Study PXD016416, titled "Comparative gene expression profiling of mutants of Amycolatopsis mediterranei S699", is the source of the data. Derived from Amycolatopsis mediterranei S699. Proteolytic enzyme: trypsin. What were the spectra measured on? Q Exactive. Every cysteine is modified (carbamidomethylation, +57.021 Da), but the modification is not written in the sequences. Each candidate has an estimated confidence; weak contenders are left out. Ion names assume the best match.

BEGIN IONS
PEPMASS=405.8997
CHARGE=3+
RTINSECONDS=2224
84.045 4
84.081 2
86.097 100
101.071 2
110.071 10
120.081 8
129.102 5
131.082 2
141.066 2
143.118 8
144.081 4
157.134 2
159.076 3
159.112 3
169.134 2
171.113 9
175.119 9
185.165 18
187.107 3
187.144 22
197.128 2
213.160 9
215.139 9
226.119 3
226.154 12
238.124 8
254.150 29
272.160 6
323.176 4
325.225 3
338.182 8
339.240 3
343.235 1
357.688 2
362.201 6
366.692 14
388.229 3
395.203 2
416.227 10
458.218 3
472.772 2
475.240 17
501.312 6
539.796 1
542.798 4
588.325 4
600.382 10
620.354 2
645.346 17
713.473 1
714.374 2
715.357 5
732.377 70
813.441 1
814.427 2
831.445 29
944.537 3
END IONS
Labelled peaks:
86.10,imm L/I
110.07,imm H
131.08,internal GT-CO
141.07,internal GT-H2O
143.12,a2+
159.08,internal GT
159.11,internal VS-CO
171.11,b2+
175.12,y1+
185.17,internal LV-CO
187.11,internal VS
187.14,internal TL-CO
197.13,internal TL-H2O
213.16,internal LV
215.14,internal TL
238.12,y3++
254.15,b3-H2O+
272.16,b3+
323.18,y5++
338.18,y2+
357.69,y6-H2O++
366.69,y6++
395.20,internal SGIH
416.23,y7++
458.22,y3-NH3+
472.77,y8++
475.24,y3+
542.80,y10-H2O++
588.33,y4+
645.35,y5+
714.37,y6-H2O+
715.36,y6-NH3+
732.38,y6+
813.44,y7-H2O+
814.43,y7-NH3+
831.45,y7+
944.54,y8+
Match: LGTLVSGIHYR (99%)
Monoisotopic mass: 1214.6772 Da
Explained intensity: 85%
Bond coverage: 9 of 10
Protein match: Luciferase-like monooxygenase (RAM_16130, A0A9R0U8F8)
Observed mass: 1214.677 Da
Residues the ladder does not order: L1-G2